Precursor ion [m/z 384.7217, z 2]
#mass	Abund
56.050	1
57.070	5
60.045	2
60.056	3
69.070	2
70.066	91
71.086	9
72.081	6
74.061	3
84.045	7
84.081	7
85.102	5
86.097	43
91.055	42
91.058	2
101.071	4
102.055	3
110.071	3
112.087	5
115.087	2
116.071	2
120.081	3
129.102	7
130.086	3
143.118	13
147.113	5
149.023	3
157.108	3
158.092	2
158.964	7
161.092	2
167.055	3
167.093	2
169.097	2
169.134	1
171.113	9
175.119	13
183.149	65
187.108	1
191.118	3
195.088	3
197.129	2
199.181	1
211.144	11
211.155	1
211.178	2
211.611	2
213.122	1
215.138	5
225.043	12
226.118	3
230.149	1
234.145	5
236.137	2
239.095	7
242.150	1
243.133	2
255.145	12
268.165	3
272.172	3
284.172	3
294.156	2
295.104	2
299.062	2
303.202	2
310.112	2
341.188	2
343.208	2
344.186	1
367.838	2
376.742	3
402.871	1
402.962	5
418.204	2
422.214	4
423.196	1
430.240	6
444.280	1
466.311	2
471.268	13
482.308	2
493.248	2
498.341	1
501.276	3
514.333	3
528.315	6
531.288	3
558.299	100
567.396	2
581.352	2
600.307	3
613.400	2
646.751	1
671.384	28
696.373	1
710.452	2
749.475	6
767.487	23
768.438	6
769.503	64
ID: PIGASAPR
Chance of being right: 99%
Runners-up: none found
Modified residues: none | Molecular formula: C33H57N11O10 | Precursor error: -0.2 ppm | Intensity explained: 53% | Backbone bonds with an ion: 7 of 7 | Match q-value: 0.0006 | Source protein: Uncharacterized protein (NVIE_016740, A0A060HS03) | Measured neutral mass: 767.429 Da | Peptide ends: one end was not made by the enzyme
What each peak is: 175.119 y1 +R | 272.172 y2 +P | 343.208 y3 +A | 430.240 y4 +S | 501.276 y5 +A | 558.299 y6 +G | 671.384 y7 +I | 211.144 b2 +PI | 268.165 b3 +G | 157.108 y1-H2O | 158.092 y1-NH3 | 255.145 y2-NH3 | 183.149 a2 | 768.438 parent | 143.118 internal IG-CO | 169.097 internal AP | 171.113 internal IG | 242.150 internal IGA | 60.045 immonium S | 70.066 immonium P | 86.097 immonium L/I | 112.087 immonium R-NH3

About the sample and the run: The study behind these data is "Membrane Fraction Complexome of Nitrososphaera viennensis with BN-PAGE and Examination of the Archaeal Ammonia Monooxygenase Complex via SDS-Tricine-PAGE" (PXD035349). The origin of the sample is Nitrososphaera viennensis EN76. Sample details: strain: EN76; material: membrane fraction; medium: freshwater medium with ammonium chloride and pyruvate; setting: continuous bioreactor culture; extract: n-dodecyl-beta-D-maltoside solubilised membrane proteins, gel bands. The proteins underwent trypsin digestion. For these measurements the instrument was Q Exactive HF. Peaks come from MaxQuant's processed lists, in which most multiply charged fragments are given as 1+.